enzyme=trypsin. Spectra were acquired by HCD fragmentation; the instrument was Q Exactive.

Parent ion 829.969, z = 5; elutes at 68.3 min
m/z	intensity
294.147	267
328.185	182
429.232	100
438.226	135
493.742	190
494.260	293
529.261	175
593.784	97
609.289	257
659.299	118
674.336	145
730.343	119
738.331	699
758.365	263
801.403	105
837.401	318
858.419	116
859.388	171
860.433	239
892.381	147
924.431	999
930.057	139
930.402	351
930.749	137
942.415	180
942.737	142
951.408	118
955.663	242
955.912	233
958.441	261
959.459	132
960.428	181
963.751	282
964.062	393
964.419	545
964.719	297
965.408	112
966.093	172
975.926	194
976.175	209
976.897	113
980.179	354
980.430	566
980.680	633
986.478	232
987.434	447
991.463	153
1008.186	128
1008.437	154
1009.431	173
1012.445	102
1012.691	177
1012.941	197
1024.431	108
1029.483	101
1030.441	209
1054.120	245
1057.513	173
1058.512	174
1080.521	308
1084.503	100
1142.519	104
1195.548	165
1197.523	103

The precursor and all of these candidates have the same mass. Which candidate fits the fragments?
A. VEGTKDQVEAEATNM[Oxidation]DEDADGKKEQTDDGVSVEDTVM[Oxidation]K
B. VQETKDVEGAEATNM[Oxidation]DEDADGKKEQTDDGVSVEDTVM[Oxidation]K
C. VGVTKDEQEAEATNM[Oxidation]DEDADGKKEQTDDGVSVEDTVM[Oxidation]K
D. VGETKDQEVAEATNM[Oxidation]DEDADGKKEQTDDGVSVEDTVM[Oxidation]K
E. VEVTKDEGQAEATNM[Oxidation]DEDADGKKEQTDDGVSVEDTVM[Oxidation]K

Choose E, VEVTKDEGQAEATNM[Oxidation]DEDADGKKEQTDDGVSVEDTVM[Oxidation]K. How many b and y ions match? 21 for A, 20 for B, 20 for C, 21 for D and 24 for E.

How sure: very strong, 99%
Assignments: 294.147 = y2, 328.185 = b3, 429.232 = b4, 493.742 = b9 2+, 494.260 = y4, 529.261 = b10 2+, 593.784 = b11 2+, 609.289 = y5, 674.336 = y6-CH4SO, 738.331 = y6, 801.403 = b7, 837.401 = y7, 858.419 = b8, 860.433 = y8-CH4SO, 924.431 = y8, 930.057 = y25 3+, 963.751 = y26 3+, 986.478 = b9, 987.434 = y27 3+, 991.463 = y18 2+, 1030.441 = y28 3+, 1054.120 = y29 3+, 1057.513 = b10, 1058.512 = b10 M+1, 1080.521 = y10, 1084.503 = y20 2+, 1195.548 = y11, 1197.523 = y22-H2O 2+